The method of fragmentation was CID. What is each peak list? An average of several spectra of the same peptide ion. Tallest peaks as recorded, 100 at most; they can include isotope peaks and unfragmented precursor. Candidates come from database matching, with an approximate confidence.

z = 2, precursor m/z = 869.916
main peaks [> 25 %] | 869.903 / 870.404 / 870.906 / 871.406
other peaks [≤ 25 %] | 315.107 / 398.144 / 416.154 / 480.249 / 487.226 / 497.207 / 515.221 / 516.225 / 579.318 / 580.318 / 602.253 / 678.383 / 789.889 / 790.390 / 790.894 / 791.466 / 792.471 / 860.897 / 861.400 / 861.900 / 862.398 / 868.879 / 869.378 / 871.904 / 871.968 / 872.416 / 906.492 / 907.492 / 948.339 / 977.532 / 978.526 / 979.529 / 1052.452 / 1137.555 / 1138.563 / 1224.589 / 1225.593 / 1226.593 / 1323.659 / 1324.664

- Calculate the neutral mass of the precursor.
  Using (m/z − 1.00728) × 2, the mass is 1737.817 Da.

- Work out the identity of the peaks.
  480.249 is y4; 579.318 is y5; 678.383 is y6; 791.466 is y7; 906.492 is y8; 977.532 is y9; 1137.555 is y10; 1224.589 is y11; 1323.659 is y12; 789.889 is y15++; 315.107 is b3; 416.154 is b4; 515.221 is b5; 602.253 is b6; 948.339 is b9; 398.144 is b4-H2O; 497.207 is b5-H2O; 487.226 is a5; 860.897 is parent-H2O++; 869.903 is parent++; 516.225 is b5 13C; 580.318 is y5 13C; 790.390 is y15++ 13C; 790.894 is y15++ 13C2; 792.471 is y7 13C; 861.400 is parent-H2O++ 13C; 861.900 is parent-H2O++ 13C2; 862.398 is parent-H2O++ 13C3; 870.404 is parent++ 13C; 870.906 is parent++ 13C2; 871.406 is parent++ 13C3; 907.492 is y8 13C; 978.526 is y9 13C; 979.529 is y9 13C2; 1138.563 is y10 13C; 1225.593 is y11 13C; 1226.593 is y11 13C2; 1324.664 is y12 13C

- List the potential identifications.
  C[Carbamidomethyl]PGTVSC[Carbamidomethyl]ADIVVYAAR
Conf.: secure

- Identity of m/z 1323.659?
  At m/z 1323.659 the ion is y12, which denotes the last 12 residues (VSCADIVVYAAR), charge 1+.

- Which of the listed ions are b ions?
  b3, b4, b5, b6 and b9.

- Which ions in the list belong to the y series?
  y4, y5, y6, y7, y8, y9, y10, y11, y12 and y15.